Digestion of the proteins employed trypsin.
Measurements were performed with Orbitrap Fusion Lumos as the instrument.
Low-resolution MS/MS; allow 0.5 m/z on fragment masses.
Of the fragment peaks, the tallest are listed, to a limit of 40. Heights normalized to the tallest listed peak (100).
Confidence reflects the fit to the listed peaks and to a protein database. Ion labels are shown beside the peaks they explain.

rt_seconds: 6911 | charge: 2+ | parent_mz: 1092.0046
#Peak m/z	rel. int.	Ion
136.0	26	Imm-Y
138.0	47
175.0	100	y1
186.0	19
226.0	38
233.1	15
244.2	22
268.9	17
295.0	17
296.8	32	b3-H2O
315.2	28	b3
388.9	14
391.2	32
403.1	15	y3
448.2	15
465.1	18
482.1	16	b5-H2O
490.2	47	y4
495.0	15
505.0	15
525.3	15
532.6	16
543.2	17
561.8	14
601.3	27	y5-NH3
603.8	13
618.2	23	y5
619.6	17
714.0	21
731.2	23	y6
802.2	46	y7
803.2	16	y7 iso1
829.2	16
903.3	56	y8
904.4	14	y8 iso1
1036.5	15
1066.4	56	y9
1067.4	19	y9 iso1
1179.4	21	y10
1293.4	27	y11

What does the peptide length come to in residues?
The peptide has 19 residues.

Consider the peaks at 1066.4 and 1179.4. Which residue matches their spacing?
Gap of 113.0 observed, consistent with residue mass 113.1 for leucine or isoleucine (L/I).

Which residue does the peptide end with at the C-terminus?
Arginine, written R.

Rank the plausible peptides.
EGQNANM[+15.9949]ENLYTALQSIDR
Certainty: 99%

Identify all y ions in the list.
y1, y3, y4, y5, y6, y7, y8, y9, y10 and y11.

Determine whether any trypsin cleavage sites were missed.
Missed cleavages: none.